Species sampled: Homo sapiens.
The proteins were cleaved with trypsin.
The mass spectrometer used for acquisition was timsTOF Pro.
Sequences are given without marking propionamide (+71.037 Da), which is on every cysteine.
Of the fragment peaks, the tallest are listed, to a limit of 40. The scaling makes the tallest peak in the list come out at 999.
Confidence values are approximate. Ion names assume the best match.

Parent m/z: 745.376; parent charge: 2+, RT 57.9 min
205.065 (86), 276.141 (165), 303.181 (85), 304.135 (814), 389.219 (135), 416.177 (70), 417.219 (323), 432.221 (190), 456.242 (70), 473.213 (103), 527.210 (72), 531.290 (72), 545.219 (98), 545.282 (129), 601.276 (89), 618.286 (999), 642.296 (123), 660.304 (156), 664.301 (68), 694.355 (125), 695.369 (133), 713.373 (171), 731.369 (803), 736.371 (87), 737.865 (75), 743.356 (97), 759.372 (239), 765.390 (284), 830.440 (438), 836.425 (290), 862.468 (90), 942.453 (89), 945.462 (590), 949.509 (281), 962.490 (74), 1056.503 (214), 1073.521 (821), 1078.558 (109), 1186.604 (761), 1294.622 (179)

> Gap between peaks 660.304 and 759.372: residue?
The peaks are 99.068 apart, matching valine (V) with residue mass 99.068.

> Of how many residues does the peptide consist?
Length: 13 residues.

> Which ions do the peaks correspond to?
y5: 618.286
y9: 1073.521
b3: 304.135
y6: 731.369
y10: 1186.604
y8: 945.462
y7: 830.440
b4: 417.219
b7: 759.372
y9-17: 1056.503
y3: 432.221
parent-64^2: 713.373
a3: 276.141
b6: 660.304
b7-64: 695.369
b5: 545.282
b6-18: 642.296
parent-18^2: 736.371
b2: 205.065
y2: 303.181

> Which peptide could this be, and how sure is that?
#1 M(+15.99)GVIQDVLGEEQR, probability 0.99